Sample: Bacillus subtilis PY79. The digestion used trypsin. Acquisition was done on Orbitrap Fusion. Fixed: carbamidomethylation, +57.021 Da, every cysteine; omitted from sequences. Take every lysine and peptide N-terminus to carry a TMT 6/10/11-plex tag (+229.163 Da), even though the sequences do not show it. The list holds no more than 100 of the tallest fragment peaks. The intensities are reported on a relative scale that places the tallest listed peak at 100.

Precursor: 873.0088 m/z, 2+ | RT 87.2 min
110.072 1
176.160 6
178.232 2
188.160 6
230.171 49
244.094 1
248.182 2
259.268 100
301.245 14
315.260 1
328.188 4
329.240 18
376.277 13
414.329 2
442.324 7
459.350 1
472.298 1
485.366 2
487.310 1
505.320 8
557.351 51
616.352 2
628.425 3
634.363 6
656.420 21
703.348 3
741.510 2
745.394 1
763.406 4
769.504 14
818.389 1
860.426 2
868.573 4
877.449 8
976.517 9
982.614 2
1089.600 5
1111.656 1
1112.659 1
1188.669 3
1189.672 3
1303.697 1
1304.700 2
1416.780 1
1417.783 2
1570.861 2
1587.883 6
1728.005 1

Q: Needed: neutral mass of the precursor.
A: A neutral mass of 1744.003 Da follows from (m/z − 1.00728) × 2.

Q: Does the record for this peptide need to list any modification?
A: Negative.

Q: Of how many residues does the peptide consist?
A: The peptide is 11 residues long.

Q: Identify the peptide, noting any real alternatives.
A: VLDVIVNEEEK
Confidence: almost certain

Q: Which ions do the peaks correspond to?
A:
376.277: y1
505.320: y2
634.363: y3
763.406: y4
877.449: y5
976.517: y6
1089.600: y7
1188.669: y8
1303.697: y9
1416.780: y10
329.240: b1
442.324: b2
557.351: b3
656.420: b4
769.504: b5
868.573: b6
982.614: b7
1111.656: b8
487.310: y2-H2O
616.352: y3-H2O
745.394: y4-H2O
860.426: y5-NH3
301.245: a1
414.329: a2
628.425: a4
741.510: a5
244.094: int(NE)
328.188: int(LDV)
230.171: whole tag
1112.659: b8 M+1
1189.672: y8 M+1
1304.700: y9 M+1

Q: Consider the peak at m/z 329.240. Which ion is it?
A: For m/z 329.240, the assignment is b1: the first residue (V), charge 1+.

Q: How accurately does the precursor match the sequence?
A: Calc. m/z 873.0085, error +0.4 ppm.

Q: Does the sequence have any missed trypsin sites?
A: There are none.